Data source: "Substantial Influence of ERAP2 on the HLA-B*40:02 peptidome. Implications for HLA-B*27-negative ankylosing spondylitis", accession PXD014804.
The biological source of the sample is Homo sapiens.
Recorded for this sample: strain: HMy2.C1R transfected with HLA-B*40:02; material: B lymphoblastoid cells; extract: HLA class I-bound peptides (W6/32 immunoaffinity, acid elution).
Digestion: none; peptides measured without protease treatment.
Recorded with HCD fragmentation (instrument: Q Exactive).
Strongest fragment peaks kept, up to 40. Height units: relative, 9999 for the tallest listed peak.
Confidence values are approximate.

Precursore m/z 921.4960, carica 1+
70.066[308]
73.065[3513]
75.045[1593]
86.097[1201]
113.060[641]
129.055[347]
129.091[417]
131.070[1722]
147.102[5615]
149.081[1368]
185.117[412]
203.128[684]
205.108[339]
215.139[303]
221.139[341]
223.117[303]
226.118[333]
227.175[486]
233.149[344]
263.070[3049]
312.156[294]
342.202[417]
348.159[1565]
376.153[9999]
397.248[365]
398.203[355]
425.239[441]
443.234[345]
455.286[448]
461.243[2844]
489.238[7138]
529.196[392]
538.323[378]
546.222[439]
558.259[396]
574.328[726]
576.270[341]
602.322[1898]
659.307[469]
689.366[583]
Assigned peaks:
mz,ion
233.149,y2 +TL
263.070,b2 +M[+15.9949]D
376.153,b3 +L
489.238,b4 +I
602.322,b5 +I
215.139,y2-H2O
312.156,b3-CH4SO
425.239,b4-CH4SO
538.323,b5-CH4SO
348.159,a3
461.243,a4
574.328,a5
227.175,internal LI
342.202,internal DLI
455.286,internal DLII
86.097,Imm-L/I
Candidate sequences:
- M[+15.9949]DLIISTL - confident
Mods: oxidation on M1 | Precursor mass error: -0.2 ppm | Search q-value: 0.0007 | Source protein: Proteasome assembly chaperone 2 (PSMG2, Q969U7) | Organism: Homo sapiens | Residues whose order the peaks leave open: M1-D2, T7-L8